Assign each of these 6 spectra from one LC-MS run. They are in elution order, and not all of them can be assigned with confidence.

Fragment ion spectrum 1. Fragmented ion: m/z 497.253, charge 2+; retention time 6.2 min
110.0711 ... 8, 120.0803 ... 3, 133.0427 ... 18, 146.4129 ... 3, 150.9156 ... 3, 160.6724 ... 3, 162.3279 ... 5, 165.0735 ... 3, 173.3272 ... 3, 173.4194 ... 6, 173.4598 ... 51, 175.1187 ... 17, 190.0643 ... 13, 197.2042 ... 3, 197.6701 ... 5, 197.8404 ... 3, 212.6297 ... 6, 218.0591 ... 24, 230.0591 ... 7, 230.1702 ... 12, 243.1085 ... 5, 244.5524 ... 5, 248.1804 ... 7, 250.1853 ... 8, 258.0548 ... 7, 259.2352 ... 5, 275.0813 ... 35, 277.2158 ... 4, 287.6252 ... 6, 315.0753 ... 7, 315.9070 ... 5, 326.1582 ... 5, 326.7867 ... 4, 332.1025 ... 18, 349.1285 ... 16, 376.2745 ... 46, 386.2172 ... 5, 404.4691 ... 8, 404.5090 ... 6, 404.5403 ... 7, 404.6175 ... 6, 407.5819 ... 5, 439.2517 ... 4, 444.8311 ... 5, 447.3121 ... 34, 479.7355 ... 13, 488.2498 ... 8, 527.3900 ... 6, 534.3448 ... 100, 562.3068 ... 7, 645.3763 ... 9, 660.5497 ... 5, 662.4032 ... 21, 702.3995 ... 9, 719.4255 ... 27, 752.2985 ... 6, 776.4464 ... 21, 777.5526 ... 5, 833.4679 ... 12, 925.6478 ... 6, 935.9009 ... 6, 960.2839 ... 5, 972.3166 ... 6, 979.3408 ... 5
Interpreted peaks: 376.2745 (y(1)+), 447.3121 (y(2)+), 534.3448 (y(3)+), 662.4032 (y(4)+), 719.4255 (y(5)+), 776.4464 (y(6)+), 833.4679 (y(7)+), 218.0591 (b(2)+), 275.0813 (b(3)+), 332.1025 (b(4)+), 645.3763 (y(4)-NH3+), 702.3995 (y(5)-NH3+), 133.0427 (a(1)+), 190.0643 (a(2)+), 488.2498 (p-H2O++), 243.1085 (int GGQ), 230.1702 (intact tag)
Ranked matches: {"C(cam)GGGQSAK(tmt)": 0.99}
Molecular formula: C36[13C]4H69N12[15N]O14S
Observed mass: 992.491 Da

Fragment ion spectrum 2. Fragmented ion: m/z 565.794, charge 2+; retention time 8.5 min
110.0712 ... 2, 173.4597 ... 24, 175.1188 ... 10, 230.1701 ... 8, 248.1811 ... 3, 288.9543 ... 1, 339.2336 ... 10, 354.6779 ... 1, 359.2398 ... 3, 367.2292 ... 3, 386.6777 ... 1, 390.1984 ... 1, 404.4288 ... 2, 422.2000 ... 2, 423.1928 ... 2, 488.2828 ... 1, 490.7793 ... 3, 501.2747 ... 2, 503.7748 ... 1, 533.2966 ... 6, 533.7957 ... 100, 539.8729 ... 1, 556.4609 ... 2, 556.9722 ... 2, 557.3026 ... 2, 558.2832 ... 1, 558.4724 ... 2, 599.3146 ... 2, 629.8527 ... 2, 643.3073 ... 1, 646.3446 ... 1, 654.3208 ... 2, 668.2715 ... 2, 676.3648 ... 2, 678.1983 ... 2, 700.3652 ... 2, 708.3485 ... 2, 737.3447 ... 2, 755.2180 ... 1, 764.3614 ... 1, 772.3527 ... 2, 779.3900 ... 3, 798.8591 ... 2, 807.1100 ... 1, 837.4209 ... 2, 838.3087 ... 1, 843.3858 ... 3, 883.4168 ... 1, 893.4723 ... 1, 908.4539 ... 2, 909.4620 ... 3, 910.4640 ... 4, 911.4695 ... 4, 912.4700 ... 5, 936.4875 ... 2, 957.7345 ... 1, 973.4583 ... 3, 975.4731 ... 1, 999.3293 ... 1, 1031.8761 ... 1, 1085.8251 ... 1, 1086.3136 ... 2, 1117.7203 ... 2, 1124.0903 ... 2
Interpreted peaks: 175.1188 (y(1)+), 359.2398 (y(3)+), 488.2828 (y(4)+), 764.3614 (y(6)+), 367.2292 (b(1)+), 643.3073 (b(3)+), 772.3527 (b(4)+), 386.6777 (b(4)++), 843.3858 (b(5)+), 422.2000 (b(5)++), 599.3146 (y(5)-H2O+), 700.3652 (y(6)-CH4SO+), 708.3485 (b(4)-CH4SO+), 779.3900 (b(5)-CH4SO+), 339.2336 (a(1)+), 533.7957 (p-CH4SO++), 110.0712 (imm. H), 230.1701 (intact tag)
Ranked matches: {"(tmt)-HM(ox)Q(deam)EALR": 0.55, "anything else": 0.45}
Observed mass: 1129.573 Da

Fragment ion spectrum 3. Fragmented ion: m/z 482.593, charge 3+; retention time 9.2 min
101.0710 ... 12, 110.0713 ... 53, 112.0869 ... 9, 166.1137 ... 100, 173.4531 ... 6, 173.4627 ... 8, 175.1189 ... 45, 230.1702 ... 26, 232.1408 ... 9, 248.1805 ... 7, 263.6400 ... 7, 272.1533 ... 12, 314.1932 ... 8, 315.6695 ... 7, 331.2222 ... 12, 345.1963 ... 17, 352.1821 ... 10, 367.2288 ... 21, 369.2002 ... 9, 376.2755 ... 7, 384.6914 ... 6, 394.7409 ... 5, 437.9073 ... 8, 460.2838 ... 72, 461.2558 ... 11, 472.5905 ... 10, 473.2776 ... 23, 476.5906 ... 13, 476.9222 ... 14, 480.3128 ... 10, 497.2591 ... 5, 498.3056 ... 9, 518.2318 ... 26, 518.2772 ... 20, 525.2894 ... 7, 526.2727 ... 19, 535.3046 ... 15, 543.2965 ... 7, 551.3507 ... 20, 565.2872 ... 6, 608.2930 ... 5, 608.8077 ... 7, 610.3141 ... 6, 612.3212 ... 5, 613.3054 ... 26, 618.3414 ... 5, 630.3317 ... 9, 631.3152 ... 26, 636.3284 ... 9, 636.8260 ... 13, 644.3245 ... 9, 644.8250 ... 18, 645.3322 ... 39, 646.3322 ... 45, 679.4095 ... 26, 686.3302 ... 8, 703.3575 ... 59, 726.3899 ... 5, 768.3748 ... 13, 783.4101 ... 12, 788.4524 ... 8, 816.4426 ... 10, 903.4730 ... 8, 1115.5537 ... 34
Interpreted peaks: 175.1189 (y(1)+), 331.2222 (y(2)+), 166.1137 (y(2)++), 543.2965 (y(4)+), 272.1533 (y(4)++), 630.3317 (y(5)+), 315.6695 (y(5)++), 565.2872 (y(11)++), 461.2558 (b(3)+), 518.2772 (b(4)+), 646.3322 (b(5)+), 703.3575 (b(6)+), 816.4426 (b(7)+), 903.4730 (b(8)+), 1115.5537 (b(10)+), 636.3284 (b(11)++), 314.1932 (y(2)-NH3+), 525.2894 (y(4)-H2O+), 526.2727 (y(4)-NH3+), 263.6400 (y(4)-NH3++), 612.3212 (y(5)-H2O+), 613.3054 (y(5)-NH3+), 726.3899 (y(6)-NH3+), 783.4101 (y(7)-NH3+), 686.3302 (b(6)-NH3+), 618.3414 (a(5)+), 476.5906 (p-H2O+++), 476.9222 (p-NH3+++), 101.0710 (imm. Q), 112.0869 (imm. R-NH3), 230.1702 (intact tag), 636.8260 (b(11)++ isotope)
Ranked matches: {"(tmt)-SGSGQGLSPDRR": 0.99}
Molecular formula: C55[13C]4H101N20[15N]O21
Observed mass: 1444.757 Da

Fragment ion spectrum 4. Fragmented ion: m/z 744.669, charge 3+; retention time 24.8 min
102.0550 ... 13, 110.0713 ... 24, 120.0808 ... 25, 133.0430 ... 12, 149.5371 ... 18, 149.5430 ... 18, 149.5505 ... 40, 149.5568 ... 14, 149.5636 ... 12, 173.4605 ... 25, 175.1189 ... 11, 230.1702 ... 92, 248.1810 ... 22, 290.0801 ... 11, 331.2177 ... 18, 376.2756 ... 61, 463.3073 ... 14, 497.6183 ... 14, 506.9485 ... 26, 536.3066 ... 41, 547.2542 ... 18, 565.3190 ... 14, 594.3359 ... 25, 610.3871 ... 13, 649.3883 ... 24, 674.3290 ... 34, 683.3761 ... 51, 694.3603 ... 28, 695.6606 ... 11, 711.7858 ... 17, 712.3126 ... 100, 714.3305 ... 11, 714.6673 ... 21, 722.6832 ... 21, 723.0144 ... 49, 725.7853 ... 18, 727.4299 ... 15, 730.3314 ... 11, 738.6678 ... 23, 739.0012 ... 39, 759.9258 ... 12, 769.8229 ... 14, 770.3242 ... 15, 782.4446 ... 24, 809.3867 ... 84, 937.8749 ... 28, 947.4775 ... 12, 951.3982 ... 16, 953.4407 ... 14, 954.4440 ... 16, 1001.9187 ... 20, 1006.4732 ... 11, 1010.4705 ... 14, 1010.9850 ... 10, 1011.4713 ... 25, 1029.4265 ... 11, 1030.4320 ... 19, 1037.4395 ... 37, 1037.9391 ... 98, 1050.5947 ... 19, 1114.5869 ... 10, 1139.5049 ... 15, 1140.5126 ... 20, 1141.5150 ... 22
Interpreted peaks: none made
Ranked matches: no reliable match
Observed mass: 2230.985 Da

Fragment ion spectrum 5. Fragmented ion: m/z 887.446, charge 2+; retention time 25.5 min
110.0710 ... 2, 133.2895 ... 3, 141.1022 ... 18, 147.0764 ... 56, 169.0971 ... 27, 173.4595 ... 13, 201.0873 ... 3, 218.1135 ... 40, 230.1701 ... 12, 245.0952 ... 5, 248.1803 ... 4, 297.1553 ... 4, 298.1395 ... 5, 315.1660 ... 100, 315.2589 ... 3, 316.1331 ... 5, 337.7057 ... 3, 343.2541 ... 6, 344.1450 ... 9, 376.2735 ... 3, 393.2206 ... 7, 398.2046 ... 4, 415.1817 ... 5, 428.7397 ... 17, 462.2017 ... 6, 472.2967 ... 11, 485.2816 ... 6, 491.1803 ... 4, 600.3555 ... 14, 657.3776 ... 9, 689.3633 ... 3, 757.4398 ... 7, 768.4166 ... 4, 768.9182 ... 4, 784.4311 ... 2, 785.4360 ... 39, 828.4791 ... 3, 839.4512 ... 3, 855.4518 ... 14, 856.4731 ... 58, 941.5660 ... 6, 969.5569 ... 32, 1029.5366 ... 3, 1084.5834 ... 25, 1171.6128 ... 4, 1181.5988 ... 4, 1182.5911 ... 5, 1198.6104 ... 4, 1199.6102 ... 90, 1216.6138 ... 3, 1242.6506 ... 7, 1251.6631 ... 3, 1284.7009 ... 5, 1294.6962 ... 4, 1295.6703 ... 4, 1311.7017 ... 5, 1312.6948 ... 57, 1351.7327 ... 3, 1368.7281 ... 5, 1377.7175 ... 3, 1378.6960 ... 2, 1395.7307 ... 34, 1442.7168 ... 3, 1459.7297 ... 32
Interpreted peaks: 147.0764 (y(1)+), 218.1135 (y(2)+), 315.1660 (y(3)+), 462.2017 (y(4)+), 343.2541 (b(1)+), 472.2967 (b(2)+), 600.3555 (b(3)+), 657.3776 (b(4)+), 785.4360 (b(5)+), 856.4731 (b(6)+), 969.5569 (b(7)+), 1084.5834 (b(8)+), 1199.6102 (b(9)+), 1312.6948 (b(10)+), 1459.7297 (b(11)+), 201.0873 (y(2)-NH3+), 297.1553 (y(3)-H2O+), 298.1395 (y(3)-NH3+), 398.2046 (y(4)-CH4SO+), 839.4512 (b(6)-NH3+), 1181.5988 (b(9)-H2O+), 1182.5911 (b(9)-NH3+), 1295.6703 (b(10)-NH3+), 1395.7307 (b(11)-CH4SO+), 315.2589 (a(1)+), 757.4398 (a(5)+), 828.4791 (a(6)+), 941.5660 (a(7)+), 1171.6128 (a(9)+), 1284.7009 (a(10)+), 855.4518 (p-CH4SO++), 141.1022 (int PA-CO), 169.0971 (int PA), 245.0952 (int M(ox)P), 316.1331 (int M(ox)PA), 344.1450 (int IDD), 415.1817 (int AIDD), 491.1803 (int DDLM(ox)), 230.1701 (intact tag)
Ranked matches: {"(tmt)-LEQGQAIDDLM(ox)PAQ": 0.99}
Molecular formula: C72[13C]4H125N18[15N]O27S
Observed mass: 1772.877 Da

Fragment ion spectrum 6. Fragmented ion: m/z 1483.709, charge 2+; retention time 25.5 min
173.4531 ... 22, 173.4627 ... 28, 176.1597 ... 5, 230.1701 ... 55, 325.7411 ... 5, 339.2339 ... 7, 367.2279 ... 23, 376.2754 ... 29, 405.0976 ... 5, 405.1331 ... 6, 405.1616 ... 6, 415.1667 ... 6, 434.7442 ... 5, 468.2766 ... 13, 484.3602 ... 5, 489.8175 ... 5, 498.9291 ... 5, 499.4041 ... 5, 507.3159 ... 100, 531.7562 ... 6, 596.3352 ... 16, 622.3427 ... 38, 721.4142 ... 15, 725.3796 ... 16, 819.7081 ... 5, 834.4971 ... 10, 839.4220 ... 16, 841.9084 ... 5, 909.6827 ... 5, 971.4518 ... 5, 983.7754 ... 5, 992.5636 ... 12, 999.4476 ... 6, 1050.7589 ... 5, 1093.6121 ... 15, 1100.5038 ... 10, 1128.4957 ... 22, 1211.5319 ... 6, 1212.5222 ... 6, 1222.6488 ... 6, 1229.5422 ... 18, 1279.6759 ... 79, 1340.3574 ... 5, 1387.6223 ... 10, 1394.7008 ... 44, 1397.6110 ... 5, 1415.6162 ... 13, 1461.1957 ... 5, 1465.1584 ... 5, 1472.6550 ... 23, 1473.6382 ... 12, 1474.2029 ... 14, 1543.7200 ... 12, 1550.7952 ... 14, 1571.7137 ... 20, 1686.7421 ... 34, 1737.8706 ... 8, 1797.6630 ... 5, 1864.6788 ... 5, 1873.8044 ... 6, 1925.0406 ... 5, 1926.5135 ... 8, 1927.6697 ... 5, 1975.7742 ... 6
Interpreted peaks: 376.2754 (y(1)+), 507.3159 (y(2)+), 622.3427 (y(3)+), 721.4142 (y(4)+), 834.4971 (y(5)+), 992.5636 (y(7)+), 1093.6121 (y(8)+), 1222.6488 (y(9)+), 1279.6759 (y(10)+), 1394.7008 (y(11)+), 1550.7952 (y(13)+), 367.2279 (b(1)+), 468.2766 (b(2)+), 596.3352 (b(3)+), 725.3796 (b(4)+), 839.4220 (b(5)+), 999.4476 (b(6)+), 1128.4957 (b(7)+), 1229.5422 (b(8)+), 1415.6162 (b(9)+), 1472.6550 (b(10)+), 1571.7137 (b(11)+), 1686.7421 (b(12)+), 1211.5319 (b(8)-H2O+), 1212.5222 (b(8)-NH3+), 1397.6110 (b(9)-H2O+), 339.2339 (a(1)+), 971.4518 (a(6)+), 1100.5038 (a(7)+), 1387.6223 (a(9)+), 1543.7200 (a(11)+), 1474.2029 (p-H2O++), 230.1701 (intact tag)
Ranked matches: {"(tmt)-HTQENC(cam)ETWGVN(deam)GETGTLVDMK(tmt) at M+1": 0.90}
Molecular formula: C119[13C]8H199N31[15N]2O44S2
Observed mass: 2965.403 Da (M+1 peak)

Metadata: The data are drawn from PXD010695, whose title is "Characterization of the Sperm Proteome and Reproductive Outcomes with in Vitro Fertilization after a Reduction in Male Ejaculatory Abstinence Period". The material is from Homo sapiens. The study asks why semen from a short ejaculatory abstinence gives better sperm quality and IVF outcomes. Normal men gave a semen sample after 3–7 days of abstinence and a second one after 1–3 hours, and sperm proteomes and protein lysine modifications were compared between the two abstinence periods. Conditions of this sample: material: sperm from semen; clinical group: normal. The proteins underwent trypsin digestion. Instrument and fragmentation method: Orbitrap Fusion, HCD.